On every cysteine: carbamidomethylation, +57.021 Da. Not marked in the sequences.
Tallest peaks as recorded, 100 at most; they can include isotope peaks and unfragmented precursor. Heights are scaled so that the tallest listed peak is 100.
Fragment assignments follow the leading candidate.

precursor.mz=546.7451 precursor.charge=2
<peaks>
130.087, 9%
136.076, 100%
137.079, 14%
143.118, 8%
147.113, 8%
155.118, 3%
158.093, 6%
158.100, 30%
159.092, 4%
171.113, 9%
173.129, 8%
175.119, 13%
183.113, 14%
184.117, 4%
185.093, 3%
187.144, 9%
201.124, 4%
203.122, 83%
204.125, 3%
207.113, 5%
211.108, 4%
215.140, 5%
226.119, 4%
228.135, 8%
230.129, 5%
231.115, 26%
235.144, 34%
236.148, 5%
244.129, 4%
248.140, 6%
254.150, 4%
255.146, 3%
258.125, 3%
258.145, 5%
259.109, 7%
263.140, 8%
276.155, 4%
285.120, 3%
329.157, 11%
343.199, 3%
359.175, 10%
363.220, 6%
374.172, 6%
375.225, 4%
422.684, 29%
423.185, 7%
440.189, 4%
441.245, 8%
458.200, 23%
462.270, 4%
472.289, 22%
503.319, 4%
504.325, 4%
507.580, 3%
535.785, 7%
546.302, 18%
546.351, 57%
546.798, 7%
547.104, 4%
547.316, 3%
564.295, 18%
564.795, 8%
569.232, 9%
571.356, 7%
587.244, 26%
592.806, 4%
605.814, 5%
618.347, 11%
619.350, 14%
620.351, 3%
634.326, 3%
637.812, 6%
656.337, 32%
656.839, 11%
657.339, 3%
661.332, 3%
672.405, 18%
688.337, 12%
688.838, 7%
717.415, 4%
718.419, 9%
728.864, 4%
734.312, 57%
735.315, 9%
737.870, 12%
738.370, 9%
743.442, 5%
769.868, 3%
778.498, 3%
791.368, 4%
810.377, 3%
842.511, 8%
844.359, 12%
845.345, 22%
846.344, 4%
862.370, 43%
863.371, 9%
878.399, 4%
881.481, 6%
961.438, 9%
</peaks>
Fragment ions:
- 175.119: y1
- 329.157: y3
- 458.200: y4
- 587.244: y5
- 734.312: y6
- 862.370: y7
- 961.438: y8
- 231.115: b2
- 359.175: b3
- 158.093: y1-NH3
- 440.189: y4-H2O
- 569.232: y5-H2O
- 285.120: y5-H2O^2
- 844.359: y7-H2O
- 845.345: y7-NH3
- 422.684: y7-H2O^2
- 203.122: a2
- 204.125: a2 iso1
- 423.185: y7-H2O^2 iso1
- 735.315: y6 iso1
- 846.344: y7-NH3 iso1
- 863.371: y7 iso1
Putative peptide: MVQFEEN(-17.03)GR 0.70

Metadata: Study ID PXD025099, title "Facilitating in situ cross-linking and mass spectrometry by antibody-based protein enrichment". The sample comes from Homo sapiens. The proteins had been digested by trypsin. These are HCD spectra acquired on Q Exactive HF.